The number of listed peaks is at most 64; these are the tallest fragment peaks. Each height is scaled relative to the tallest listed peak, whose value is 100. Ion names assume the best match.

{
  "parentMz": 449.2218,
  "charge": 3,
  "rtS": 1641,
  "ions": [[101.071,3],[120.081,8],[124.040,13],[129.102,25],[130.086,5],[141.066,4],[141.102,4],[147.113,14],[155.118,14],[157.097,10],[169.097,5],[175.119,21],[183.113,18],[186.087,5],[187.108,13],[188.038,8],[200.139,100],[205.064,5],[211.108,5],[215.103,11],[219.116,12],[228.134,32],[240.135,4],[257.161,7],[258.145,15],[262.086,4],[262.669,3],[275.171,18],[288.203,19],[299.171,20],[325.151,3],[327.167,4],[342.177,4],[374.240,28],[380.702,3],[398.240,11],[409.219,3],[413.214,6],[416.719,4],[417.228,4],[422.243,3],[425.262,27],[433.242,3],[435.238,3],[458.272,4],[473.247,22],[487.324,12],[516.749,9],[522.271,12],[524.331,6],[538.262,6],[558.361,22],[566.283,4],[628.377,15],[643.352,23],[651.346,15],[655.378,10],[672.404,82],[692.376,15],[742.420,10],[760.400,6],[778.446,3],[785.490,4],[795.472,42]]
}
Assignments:
y1+ +R	175.119
y2+ +L	288.203
y3+ +H	425.262
y4+ +V	524.331
y4++	262.669
y9++	516.749
y10++ +V	566.283
b2+ +VD	215.103
b7-H2O++	327.167
a2+	187.108
Plausible peptides:
  VDVGGDKC[Trioxidation]VHLR (confidence 0.35)

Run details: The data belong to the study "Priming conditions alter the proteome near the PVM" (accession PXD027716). The sample is from Mus musculus. Methanol-fixed infected cells (2 h post-infection) stained for GBP2 and T. gondii; AutoSTOMP 2-photon photo-biotinylation of target regions; urea/SDS lysis, streptavidin bead enrichment, SDS elution, trypsin digestion; label-free LC-MS/MS on Q Exactive HF. Conditions of this sample: strain: T. gondii ME49 expressing GFP and luciferase; material: bone marrow-derived dendritic cells; treatment: Toxoplasma gondii infection; time: 2 h post-infection. Cleaved with trypsin. Measured on Q Exactive HF (HCD).